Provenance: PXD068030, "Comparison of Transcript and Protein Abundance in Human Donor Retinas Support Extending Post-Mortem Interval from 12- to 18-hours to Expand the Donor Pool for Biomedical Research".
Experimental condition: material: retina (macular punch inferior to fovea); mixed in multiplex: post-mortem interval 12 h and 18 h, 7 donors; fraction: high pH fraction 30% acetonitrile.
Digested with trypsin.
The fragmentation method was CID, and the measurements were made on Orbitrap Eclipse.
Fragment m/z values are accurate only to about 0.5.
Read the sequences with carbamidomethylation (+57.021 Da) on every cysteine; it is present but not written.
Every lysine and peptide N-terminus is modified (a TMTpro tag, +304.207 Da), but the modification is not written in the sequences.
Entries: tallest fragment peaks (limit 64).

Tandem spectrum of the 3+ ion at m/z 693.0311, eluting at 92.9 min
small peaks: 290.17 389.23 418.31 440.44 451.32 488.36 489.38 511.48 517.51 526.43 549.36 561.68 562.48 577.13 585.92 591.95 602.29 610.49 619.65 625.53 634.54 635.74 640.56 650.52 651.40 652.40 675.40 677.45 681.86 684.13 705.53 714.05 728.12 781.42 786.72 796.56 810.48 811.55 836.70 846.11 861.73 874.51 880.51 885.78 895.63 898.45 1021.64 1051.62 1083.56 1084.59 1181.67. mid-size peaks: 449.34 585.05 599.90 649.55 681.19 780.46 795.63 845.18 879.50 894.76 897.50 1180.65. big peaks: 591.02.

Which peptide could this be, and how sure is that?
LMFNSPGFVEYVVDR - firm, 99%

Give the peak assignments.
290.17 [y2], 389.23 [y3], 418.31 [b1], 440.44 [y7(2+)], 449.34 [b5(2+)], 488.36 [y4], 489.38 [y4 iso1], 526.43 [b7(2+)], 549.36 [b2], 591.02 [y10(2+)], 599.90 [b8(2+)], 634.54 [y11(2+)], 649.55 [b9(2+)], 651.40 [y5], 652.40 [y5 iso1], 714.05 [b10(2+)], 780.46 [y6], 781.42 [y6 iso1], 795.63 [b11(2+)], 810.48 [b4], 811.55 [b4 iso1], 845.18 [b12(2+)], 879.50 [y7], 894.76 [b13(2+)], 897.50 [b5], 898.45 [b5 iso1], 1051.62 [b7], 1083.56 [y9], 1084.59 [y9 iso1], 1180.65 [y10], 1181.67 [y10 iso1]

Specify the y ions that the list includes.
y2, y3, y4, y5, y6, y7, y9, y10 and y11.